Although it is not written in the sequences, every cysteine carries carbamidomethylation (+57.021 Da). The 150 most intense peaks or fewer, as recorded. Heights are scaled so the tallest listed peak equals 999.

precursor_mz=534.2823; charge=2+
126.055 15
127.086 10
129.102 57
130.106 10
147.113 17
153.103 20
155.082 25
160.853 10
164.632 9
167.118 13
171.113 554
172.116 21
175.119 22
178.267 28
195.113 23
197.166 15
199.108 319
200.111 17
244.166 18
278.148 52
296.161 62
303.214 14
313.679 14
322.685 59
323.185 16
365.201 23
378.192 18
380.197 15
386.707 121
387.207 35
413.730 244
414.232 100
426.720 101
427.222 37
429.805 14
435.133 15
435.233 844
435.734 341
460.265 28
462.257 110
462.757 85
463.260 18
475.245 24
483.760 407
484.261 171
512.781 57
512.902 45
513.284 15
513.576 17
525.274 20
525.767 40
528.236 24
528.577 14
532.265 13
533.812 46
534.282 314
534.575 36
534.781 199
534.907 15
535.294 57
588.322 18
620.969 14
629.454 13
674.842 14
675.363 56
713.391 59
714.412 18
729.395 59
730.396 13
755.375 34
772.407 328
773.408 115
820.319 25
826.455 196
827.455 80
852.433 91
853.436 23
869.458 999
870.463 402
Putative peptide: TPPPSQGK(+43.01)GR
Confidence: 80%
Precursor neutral mass: 1066.550 Da
Fragment ions: PP-CO internal 167.118 | a(2) 171.113 | a(2) isotope 172.116 | y(1) 175.119 | PP internal 195.113 | b(2) 199.108 | b(2) isotope 200.111 | b(3)-H2O 278.148 | b(3) 296.161 | y(7)-NH3++ 378.192 | y(7)++ 386.707 | y(7)++ isotope 387.207 | y(8)-NH3++ 426.720 | y(8)-NH3++ isotope 427.222 | y(8)++ 435.233 | y(8)++ isotope 435.734 | y(4) 460.265 | y(9)-NH3++ 475.245 | y(9)++ 483.760 | y(9)++ isotope 484.261 | parent-H2O++ 525.274 | parent-NH3++ 525.767 | parent++ 534.282 | parent++ isotope 534.781 | y(5) 588.322 | y(7)-NH3 755.375 | y(7) 772.407 | y(7) isotope 773.408 | y(8)-NH3 852.433 | y(8)-NH3 isotope 853.436 | y(8) 869.458 | y(8) isotope 870.463

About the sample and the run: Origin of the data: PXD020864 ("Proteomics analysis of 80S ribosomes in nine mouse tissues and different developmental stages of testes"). Organism(s): Mus musculus. Sample conditions: material: brain; time: adult; extract: 80S ribosome (monosome) proteins. Protein cleavage by trypsin. Fragmentation was carried out by HCD, with Orbitrap Fusion Lumos as the instrument.